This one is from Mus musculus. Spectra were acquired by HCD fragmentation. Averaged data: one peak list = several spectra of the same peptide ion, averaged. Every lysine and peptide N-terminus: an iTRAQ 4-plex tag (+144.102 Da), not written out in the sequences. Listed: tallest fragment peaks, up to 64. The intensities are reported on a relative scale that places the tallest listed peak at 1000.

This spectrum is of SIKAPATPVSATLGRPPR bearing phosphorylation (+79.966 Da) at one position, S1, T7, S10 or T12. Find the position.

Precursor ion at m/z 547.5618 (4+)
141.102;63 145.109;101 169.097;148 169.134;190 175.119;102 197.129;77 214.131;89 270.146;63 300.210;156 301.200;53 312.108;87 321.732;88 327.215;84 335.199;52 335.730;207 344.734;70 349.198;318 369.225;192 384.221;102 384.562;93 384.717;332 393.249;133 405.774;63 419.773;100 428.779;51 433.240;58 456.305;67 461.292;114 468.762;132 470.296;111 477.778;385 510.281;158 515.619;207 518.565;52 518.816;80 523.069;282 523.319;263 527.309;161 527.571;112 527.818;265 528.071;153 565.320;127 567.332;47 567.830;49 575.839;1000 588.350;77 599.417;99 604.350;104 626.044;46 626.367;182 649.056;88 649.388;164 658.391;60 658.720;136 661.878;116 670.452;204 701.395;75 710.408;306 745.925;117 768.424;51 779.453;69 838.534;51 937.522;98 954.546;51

When tested against b3²⁺ at 349.198, b4²⁺ at 384.717 and y14²⁺ at 710.408, the placement at S1 holds and the placement at T7 does not. Compatible with b4²⁺ at 384.717, y9²⁺ at 477.778 and y11²⁺ at 575.839: S1. Not compatible: S10. Supporting ion data: b4²⁺ at 384.717, y9²⁺ at 477.778 and y11²⁺ at 575.839. Fit: S1, not T12. It sits on S1: S(+79.97)IKAPATPVSATLGRPPR.

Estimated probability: 99%
Marked peaks: 141.102 (int. AP-CO) | 145.109 (tag ion) | 169.097 (int. AP) | 169.134 (int. PV-CO) | 175.119 (y1) | 197.129 (int. PV) | 214.131 (int. GR) | 270.146 (int. PAT) | 300.210 (b3-H3PO4²⁺) | 312.108 (b1) | 327.215 (b2-H3PO4) | 335.730 (b4-H3PO4²⁺) | 349.198 (b3²⁺) | 369.225 (y3) | 384.717 (b4²⁺) | 419.773 (b6-H3PO4²⁺) | 433.240 (b5²⁺) | 468.762 (b6²⁺) | 470.296 (b7-H3PO4²⁺) | 477.778 (y9²⁺) | 510.281 (b7-H2O²⁺) | 523.069 (parent-H3PO4⁴⁺) | 523.319 (parent-H3PO4⁴⁺ isotope) | 527.309 (y10²⁺) | 565.320 (y5-NH3) | 567.332 (y11-NH3²⁺) | 567.830 (y11-NH3²⁺ isotope) | 575.839 (y11²⁺) | 588.350 (y16³⁺) | 599.417 (b3-H3PO4) | 626.044 (y17³⁺) | 626.367 (y12²⁺) | 661.878 (y13²⁺) | 670.452 (b4-H3PO4) | 701.395 (y14-H2O²⁺) | 710.408 (y14²⁺) | 745.925 (y15²⁺) | 768.424 (b4) | 779.453 (y7-NH3) | 838.534 (b6-H3PO4) | 937.522 (y9-NH3) | 954.546 (y9)